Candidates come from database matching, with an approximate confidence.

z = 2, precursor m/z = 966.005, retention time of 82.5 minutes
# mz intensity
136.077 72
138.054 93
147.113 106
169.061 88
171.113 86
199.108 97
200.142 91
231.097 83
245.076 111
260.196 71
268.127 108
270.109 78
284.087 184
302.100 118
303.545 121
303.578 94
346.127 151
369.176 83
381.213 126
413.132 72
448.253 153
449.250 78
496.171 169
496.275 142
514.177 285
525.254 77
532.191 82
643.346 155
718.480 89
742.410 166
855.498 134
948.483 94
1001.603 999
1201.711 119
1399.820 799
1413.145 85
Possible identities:
- EGDETPTSIPADIVFVIK (prob. 90%)
Mods: none
Formula: C87H139N19O30
Monoisotopic mass: 1929.9935 Da
Explained intensity: 71%
Precursor neutral mass: 1929.995 Da
Residues the ladder does not order: E1-D3, E4-T5, P6-T7, S8-I9, P10-D12, I13-V16
Assignments: y1 = 147.113 | b2-H2O = 169.061 | int. TP-CO = 171.113 | int. TP = 199.108 | int. ET = 231.097 | int. DE = 245.076 | y2 = 260.196 | b3-H2O = 284.087 | b3 = 302.100 | int. DET = 346.127 | b4-H2O = 413.132 | int. PTSIP = 496.275 | b5-H2O = 514.177 | b5 = 532.191 | int. PADIVF = 643.346 | y6 = 718.480 | y14-NH3^2 = 742.410 | y9 = 1001.603 | y11 = 1201.711 | y13 = 1399.820

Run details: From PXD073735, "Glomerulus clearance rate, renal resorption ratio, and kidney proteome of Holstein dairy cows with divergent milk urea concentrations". Sample source (organism): Bos taurus. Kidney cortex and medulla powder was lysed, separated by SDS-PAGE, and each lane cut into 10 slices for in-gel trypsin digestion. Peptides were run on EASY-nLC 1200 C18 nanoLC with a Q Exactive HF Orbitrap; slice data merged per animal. Conditions of this sample: strain: German Holstein; material: kidney cortex and medulla; medium: total mixed ration, 15% crude protein. Proteins were digested with trypsin. Instrument used: Q Exactive HF.